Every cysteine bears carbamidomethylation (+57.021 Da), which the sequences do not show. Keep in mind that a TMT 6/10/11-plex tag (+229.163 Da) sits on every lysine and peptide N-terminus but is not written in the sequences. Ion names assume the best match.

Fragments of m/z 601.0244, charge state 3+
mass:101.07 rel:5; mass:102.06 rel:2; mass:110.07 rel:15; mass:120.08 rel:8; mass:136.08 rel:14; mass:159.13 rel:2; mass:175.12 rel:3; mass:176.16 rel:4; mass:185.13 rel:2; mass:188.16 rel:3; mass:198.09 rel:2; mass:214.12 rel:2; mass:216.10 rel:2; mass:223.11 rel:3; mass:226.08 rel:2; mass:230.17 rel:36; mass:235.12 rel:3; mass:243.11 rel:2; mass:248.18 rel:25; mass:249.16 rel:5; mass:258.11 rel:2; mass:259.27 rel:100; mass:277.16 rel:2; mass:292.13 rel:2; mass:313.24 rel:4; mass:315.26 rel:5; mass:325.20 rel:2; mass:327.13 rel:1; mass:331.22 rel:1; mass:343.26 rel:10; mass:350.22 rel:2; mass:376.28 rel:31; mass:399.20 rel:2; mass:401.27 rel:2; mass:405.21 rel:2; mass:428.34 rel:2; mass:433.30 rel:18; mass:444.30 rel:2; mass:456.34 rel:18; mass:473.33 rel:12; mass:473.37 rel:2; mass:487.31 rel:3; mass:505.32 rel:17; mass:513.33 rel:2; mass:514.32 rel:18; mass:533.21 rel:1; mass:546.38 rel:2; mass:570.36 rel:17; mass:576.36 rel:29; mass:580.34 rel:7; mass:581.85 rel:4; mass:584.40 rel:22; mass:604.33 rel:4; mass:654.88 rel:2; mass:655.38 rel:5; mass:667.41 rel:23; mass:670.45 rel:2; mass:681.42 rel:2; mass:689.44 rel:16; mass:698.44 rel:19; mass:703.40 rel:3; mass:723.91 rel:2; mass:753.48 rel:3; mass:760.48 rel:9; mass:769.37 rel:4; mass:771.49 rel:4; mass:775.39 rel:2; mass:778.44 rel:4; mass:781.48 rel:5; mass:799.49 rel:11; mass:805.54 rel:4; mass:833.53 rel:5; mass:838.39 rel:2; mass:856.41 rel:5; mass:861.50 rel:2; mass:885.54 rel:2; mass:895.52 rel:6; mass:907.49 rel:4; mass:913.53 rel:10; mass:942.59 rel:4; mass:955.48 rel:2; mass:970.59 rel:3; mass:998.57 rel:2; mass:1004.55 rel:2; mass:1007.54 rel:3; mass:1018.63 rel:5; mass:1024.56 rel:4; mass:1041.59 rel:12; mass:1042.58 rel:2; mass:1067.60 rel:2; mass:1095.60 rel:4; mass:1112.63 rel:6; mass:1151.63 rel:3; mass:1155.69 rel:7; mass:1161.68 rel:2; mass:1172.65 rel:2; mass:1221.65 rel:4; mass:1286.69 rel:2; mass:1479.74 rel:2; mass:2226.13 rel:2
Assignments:
mz,ion
376.28,y1 +K
505.32,y2 +E
576.36,y3 +A
689.44,y4 +L
760.48,y5 +A
343.26,b1 +L
456.34,b2 +I
584.40,b3 +Q
698.44,b4 +N
799.49,b5 +T
913.53,b6 +N
1041.59,b7 +Q
1112.63,b8 +A
487.31,y2-H2O
681.42,b4-NH3
781.48,b5-H2O
895.52,b6-H2O
1024.56,b7-NH3
1095.60,b8-NH3
315.26,a1
428.34,a2
670.45,a4
771.49,a5
885.54,a6
101.07,Imm-Q
102.06,Imm-E
230.17,cleaved tag
Best match: LIQNTNQALAEK (confident, 99%)
Theoretical neutral mass: 1800.0511 Da
Matched intensity: 41%
Bond coverage: 11 of 11
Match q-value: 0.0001
Protein: Uncharacterized protein YaaN (yaaN, P37535)
Protein positions: 255-266
Measured neutral mass: 1800.051 Da
Residues whose order the peaks leave open: none

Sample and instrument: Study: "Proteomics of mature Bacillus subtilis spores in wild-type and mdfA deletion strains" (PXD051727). Source species: Bacillus subtilis PY79. The protease used was trypsin. Instrument for these spectra: Orbitrap Fusion.